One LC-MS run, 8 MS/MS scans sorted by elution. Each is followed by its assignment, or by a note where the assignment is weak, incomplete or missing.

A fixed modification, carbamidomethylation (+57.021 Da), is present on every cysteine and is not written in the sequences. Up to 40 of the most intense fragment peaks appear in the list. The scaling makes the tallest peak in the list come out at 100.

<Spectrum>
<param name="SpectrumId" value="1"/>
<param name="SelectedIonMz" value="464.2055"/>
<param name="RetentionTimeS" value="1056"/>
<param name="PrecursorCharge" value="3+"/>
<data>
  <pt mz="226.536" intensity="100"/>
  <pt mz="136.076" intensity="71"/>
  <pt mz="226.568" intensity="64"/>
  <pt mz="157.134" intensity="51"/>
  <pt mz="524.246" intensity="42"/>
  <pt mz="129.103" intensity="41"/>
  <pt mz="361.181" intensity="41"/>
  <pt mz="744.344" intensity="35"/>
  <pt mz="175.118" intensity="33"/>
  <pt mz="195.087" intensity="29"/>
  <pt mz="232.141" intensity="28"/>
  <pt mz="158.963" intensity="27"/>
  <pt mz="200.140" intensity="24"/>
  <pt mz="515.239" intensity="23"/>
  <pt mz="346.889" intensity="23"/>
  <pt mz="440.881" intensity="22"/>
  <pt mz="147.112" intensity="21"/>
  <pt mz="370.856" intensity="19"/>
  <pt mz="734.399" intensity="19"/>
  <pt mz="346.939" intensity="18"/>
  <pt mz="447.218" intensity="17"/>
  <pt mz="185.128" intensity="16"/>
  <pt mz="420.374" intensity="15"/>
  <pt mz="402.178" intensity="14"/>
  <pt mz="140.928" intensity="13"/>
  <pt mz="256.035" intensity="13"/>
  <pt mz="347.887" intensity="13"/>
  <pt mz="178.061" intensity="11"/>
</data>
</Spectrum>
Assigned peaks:
136.076  imm(Y)
175.118  y1
232.141  y2
361.181  y3
402.178  b3
524.246  y4
Proposed peptide: TYHYGGSTYEGR
Probability: 90%
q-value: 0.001
Protein: 2-isopropylmalate synthase (FOMPIDRAFT_1025911, S8F006)
Precursor neutral mass: 1389.595 Da

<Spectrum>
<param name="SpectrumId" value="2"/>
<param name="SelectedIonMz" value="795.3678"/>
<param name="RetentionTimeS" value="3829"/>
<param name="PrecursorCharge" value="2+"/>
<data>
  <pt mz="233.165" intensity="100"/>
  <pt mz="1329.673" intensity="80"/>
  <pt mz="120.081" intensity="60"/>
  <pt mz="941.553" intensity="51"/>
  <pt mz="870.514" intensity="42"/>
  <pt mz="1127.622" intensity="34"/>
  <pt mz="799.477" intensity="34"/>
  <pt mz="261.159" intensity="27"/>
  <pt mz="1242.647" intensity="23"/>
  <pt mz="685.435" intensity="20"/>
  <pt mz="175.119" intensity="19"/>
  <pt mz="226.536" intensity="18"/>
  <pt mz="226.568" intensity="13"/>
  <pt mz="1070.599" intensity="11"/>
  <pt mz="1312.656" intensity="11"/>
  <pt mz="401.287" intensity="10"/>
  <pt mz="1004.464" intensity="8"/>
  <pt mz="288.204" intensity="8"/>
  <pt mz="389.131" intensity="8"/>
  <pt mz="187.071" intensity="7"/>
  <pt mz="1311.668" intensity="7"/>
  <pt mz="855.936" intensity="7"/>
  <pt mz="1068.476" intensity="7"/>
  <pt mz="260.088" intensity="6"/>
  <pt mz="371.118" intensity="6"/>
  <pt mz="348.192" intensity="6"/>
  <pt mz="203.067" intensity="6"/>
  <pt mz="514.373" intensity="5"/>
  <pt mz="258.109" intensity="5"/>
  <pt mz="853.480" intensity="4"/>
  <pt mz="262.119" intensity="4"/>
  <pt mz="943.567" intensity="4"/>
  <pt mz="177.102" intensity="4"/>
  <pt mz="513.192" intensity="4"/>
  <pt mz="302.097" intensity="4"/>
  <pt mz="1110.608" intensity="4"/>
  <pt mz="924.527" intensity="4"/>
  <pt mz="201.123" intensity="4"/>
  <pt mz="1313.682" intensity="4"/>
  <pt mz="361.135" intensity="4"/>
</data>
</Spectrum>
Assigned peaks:
120.081  imm(F)
175.119  y1
177.102  a2
262.119  b3
1004.464  y10-CH4SO
1068.476  y10
Proposed peptide: GFGFISM[Oxidation]STVDEAGR
Probability: 60%
Precursor neutral mass: 1588.721 Da
Apparently also in the isolation window: FISDGEAANGNILLR (2+, m/z 795.42): b2 261.159, y2 288.204, b3 348.192, y3 401.287, y4 514.373, y6 685.435, y7 799.477, y8 870.514, y9 941.553, y10 1070.599, y11 1127.622, y12 1242.647, y13 1329.673

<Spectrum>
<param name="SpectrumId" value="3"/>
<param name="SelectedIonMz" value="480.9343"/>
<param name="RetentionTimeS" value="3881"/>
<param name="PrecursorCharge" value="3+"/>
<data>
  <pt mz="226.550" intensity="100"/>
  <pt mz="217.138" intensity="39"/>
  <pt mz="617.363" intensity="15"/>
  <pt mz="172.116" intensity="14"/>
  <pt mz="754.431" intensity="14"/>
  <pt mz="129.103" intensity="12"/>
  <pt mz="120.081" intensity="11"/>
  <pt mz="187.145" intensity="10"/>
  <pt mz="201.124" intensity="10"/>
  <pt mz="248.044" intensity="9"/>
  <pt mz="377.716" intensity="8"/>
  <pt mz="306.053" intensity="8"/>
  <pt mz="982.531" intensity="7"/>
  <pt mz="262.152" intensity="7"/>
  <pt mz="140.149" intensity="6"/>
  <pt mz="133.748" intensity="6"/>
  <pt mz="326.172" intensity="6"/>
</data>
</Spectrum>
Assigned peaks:
217.138  a2
262.152  y2
377.716  y6++
617.363  y5
754.431  y6
982.531  y8
Proposed peptide: MILTEVHLLESR
Probability: 90%
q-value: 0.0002
Precursor neutral mass: 1439.781 Da

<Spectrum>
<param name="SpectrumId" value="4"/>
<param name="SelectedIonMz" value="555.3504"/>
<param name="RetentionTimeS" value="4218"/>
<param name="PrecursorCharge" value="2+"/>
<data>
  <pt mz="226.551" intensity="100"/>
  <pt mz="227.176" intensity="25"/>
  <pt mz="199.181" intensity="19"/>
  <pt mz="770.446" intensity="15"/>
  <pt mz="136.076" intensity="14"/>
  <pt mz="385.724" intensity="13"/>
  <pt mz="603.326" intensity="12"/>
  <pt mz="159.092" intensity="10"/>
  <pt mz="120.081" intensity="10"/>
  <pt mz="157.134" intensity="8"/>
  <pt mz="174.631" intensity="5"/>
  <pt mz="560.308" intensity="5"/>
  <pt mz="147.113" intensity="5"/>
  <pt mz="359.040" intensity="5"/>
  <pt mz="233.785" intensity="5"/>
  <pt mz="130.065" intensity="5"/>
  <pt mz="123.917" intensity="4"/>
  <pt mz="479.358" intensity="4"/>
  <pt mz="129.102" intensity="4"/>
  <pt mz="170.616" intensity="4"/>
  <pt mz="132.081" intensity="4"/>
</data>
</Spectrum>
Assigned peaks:
129.102  y1-H2O
147.113  y1
199.181  a2
227.176  b2
385.724  y7++
560.308  y5
770.446  y7
Proposed peptide: LLLPLAVENK
Probability: 90%
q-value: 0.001
Precursor neutral mass: 1108.686 Da

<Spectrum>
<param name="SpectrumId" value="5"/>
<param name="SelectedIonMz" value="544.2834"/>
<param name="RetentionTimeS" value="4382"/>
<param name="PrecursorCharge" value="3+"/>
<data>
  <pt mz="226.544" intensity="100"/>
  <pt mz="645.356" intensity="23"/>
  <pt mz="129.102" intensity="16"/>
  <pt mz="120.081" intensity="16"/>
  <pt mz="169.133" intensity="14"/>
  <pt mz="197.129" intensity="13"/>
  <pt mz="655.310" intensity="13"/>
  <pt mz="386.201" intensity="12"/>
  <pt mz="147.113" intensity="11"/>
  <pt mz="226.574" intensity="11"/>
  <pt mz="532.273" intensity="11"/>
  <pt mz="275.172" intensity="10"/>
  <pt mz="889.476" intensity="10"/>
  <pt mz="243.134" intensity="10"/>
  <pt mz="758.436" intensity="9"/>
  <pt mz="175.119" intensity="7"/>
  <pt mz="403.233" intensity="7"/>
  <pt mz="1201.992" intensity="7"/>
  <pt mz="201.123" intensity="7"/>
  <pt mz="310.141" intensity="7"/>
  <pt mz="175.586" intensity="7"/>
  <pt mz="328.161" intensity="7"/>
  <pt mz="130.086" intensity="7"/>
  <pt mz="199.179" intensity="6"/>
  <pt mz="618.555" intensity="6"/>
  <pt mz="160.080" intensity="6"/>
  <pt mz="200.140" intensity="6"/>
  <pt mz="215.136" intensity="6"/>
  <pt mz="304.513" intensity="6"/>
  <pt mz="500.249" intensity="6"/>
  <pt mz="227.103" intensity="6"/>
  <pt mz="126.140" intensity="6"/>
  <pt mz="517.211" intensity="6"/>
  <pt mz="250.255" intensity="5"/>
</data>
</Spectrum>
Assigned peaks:
129.102  y1-H2O
130.086  y1-NH3
147.113  y1
275.172  y2
386.201  y3-NH3
403.233  y3
532.273  y4
645.356  y5
655.310  b6-H2O
758.436  y6
Proposed peptide: MTLPETAELLEQQK
Probability: 90%
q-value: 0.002
Protein: Beta-xylanase (FOMPIDRAFT_114031, S8EHI0)
Precursor neutral mass: 1629.828 Da

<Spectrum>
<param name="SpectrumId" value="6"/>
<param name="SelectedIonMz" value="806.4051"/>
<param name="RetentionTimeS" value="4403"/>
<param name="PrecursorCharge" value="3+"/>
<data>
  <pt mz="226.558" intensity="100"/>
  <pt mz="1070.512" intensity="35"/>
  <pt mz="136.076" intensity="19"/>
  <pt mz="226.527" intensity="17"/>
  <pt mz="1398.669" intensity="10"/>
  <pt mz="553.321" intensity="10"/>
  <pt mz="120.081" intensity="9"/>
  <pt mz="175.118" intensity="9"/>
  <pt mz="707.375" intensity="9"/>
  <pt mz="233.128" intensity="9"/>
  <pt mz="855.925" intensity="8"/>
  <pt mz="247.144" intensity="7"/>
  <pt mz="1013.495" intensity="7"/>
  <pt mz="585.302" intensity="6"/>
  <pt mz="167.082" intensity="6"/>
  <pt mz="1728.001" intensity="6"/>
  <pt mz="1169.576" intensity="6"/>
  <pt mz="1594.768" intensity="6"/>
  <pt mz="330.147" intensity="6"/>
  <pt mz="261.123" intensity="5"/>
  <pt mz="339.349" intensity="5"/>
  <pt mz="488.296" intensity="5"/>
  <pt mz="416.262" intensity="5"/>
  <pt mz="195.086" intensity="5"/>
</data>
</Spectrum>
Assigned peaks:
120.081  imm(F)
136.076  imm(Y)
175.118  y1
233.128  a2
247.144  internal FV
261.123  b2
330.147  b3-H2O
416.262  y3
553.321  y4
585.302  y10++
707.375  b6
855.925  y15++
1013.495  y8
1070.512  y9
1169.576  y10
1398.669  y12
1594.768  y14-NH3
Proposed peptide: YPSIFVVNVDNVGSNQMHQIR
Probability: 90%
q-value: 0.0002
Precursor neutral mass: 2416.193 Da

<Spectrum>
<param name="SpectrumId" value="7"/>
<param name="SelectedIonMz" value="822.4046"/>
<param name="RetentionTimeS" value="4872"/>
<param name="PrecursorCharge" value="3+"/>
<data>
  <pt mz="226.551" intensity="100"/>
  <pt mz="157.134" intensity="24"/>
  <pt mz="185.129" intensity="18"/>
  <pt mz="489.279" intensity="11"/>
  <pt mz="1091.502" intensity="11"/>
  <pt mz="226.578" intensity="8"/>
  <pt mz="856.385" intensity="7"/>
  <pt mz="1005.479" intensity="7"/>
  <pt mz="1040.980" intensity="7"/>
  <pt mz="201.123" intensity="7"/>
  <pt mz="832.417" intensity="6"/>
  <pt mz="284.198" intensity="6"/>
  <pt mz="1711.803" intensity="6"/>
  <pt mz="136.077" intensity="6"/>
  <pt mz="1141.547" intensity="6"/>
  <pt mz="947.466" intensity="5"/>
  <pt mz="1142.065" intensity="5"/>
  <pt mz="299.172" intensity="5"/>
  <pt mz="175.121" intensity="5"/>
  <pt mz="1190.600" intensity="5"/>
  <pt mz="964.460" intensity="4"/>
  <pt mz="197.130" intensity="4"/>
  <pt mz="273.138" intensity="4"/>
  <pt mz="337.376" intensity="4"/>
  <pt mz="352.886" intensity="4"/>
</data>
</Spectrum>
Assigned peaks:
157.134  a2
175.121  y1
185.129  b2
284.198  b3
299.172  internal NAI
489.279  y4
832.417  y7
856.385  y14++
1040.980  y18++
1091.502  y19++
Proposed peptide: ALVTANAIMNEFDKDDLDSVQR
Probability: 90%
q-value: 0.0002
Protein: Alpha-mannosidase (FOMPIDRAFT_129991, S8DQ91)
Precursor neutral mass: 2464.192 Da

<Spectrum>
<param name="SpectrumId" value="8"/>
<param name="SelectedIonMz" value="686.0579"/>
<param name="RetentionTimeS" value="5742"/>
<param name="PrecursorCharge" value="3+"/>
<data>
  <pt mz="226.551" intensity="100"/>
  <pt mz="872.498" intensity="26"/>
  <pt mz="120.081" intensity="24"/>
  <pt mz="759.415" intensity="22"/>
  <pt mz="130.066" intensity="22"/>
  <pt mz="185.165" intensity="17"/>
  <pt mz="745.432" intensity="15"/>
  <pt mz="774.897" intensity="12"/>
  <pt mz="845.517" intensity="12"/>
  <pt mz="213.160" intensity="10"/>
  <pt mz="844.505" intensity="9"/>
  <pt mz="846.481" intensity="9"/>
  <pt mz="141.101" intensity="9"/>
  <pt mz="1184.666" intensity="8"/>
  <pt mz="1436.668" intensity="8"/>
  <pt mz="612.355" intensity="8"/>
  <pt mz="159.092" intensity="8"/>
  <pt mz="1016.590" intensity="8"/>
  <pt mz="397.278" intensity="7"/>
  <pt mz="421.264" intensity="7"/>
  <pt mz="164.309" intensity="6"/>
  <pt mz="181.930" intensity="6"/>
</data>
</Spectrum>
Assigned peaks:
120.081  imm(F)
159.092  imm(W)
612.355  b5
745.432  y6
759.415  b6
846.481  y7
872.498  b7
1016.590  y9
1184.666  y11
Proposed peptide: IRLNDFLPAGLTPTWTIK
Probability: 90%
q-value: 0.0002
Precursor neutral mass: 2055.152 Da

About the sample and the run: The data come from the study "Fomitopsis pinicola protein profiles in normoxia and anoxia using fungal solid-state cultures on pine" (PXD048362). Sample: Fomitopsis pinicola. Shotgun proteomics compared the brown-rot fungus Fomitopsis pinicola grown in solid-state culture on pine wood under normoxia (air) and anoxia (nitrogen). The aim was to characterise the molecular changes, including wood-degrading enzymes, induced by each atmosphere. The peptides result from digestion with trypsin. Analysis was carried out on Orbitrap Exploris 480.